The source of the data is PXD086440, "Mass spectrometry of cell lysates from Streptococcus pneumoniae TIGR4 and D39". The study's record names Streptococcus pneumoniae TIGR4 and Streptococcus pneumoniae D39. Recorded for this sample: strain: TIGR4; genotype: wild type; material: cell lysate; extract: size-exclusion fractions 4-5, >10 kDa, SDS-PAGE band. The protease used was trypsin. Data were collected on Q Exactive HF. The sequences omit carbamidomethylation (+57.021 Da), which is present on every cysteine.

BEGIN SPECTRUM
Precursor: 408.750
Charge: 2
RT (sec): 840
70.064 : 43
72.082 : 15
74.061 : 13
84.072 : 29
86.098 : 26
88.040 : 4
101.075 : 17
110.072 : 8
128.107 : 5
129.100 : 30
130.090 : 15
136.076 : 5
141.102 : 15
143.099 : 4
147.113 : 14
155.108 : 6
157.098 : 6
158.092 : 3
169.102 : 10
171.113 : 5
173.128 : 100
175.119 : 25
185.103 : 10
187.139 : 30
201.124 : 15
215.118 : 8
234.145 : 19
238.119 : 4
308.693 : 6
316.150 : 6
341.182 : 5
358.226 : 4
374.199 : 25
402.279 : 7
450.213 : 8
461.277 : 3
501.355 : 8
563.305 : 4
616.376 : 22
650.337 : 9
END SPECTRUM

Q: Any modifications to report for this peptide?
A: No reportable modification.

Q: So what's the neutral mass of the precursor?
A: The neutral mass is 815.485 Da, from (m/z − 1.00728) × 2.

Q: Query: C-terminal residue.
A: R (arginine).

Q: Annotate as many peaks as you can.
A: {"72.08": "imm. V", "74.06": "a1", "88.04": "imm. D", "158.09": "y1-NH3", "173.13": "a2", "175.12": "y1", "201.12": "b2", "308.69": "y5^2", "316.15": "b3", "358.23": "y6^2", "402.28": "y3", "501.36": "y4", "616.38": "y5"}

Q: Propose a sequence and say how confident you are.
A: TVDVVKR (98%)

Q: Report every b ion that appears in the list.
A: b2 and b3.

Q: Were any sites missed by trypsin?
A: 1 (after K6).

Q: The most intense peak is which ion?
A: m/z 173.128 is a2: the first 2 residues (TV), charge 1+, minus CO.

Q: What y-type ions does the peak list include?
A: y1, y3, y4, y5 and y6.